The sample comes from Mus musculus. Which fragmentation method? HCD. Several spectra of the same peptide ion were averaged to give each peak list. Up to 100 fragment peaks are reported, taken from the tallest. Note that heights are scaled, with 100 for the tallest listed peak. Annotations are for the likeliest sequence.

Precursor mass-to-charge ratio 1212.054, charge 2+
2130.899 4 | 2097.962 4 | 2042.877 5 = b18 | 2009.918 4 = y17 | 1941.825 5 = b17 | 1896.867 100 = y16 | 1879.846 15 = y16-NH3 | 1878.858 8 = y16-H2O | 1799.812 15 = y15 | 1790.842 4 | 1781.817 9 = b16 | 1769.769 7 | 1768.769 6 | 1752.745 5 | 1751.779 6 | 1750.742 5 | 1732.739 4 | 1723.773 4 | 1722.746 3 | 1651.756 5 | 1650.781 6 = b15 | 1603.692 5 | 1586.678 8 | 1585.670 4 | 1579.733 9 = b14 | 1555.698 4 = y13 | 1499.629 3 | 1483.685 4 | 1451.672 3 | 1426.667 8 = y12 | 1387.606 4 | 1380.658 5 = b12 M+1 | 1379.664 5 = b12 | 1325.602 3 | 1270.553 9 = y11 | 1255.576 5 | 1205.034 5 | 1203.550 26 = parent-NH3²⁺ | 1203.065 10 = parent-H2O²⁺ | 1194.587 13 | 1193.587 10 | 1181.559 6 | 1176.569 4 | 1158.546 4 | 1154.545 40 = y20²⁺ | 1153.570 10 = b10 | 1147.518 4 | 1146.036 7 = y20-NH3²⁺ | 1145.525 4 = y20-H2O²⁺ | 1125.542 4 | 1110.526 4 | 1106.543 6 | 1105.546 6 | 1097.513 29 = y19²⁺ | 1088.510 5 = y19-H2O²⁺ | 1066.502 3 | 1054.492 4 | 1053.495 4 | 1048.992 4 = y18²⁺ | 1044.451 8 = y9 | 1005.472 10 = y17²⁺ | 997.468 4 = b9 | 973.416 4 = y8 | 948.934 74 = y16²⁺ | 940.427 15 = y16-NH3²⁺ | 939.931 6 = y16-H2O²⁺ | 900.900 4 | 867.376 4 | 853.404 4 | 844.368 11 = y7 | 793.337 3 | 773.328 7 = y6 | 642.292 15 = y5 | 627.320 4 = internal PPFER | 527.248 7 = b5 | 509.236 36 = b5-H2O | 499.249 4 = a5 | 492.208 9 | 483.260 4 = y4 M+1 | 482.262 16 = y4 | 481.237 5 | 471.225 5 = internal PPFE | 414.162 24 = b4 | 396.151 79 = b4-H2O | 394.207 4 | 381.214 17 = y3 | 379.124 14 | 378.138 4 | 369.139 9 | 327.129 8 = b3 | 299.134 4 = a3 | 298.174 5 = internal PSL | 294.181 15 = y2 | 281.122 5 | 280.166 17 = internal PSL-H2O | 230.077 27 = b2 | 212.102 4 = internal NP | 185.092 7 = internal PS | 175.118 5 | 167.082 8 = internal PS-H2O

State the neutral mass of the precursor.
Using (m/z − 1.00728) × 2, the mass is 2422.093 Da.

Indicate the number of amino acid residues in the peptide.
21 residues.

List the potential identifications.
DNPSLPPFERPEAEAMC[Carbamidomethyl]TSFK
Probability correct: 0.99
Other candidates: none